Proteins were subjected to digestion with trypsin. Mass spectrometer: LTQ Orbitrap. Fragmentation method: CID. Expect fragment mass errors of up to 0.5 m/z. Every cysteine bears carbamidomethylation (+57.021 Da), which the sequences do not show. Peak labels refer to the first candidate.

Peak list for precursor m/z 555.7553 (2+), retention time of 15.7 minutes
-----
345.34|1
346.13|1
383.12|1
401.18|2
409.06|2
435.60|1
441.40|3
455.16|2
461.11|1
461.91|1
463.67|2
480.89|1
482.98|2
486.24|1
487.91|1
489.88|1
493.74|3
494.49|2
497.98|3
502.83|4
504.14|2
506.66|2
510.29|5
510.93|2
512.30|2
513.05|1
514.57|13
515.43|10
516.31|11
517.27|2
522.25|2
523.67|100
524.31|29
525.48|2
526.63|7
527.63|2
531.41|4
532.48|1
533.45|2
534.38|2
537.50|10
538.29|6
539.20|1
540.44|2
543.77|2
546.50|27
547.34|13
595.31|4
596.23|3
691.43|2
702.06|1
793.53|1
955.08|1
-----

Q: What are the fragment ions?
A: b4 516.31 | b4 iso1 517.27 | precursor-H2O++ 546.50 | y5 595.31

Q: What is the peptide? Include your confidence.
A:
  RPFDGESM(+15.99)R, fairly high

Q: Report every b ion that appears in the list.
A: b4.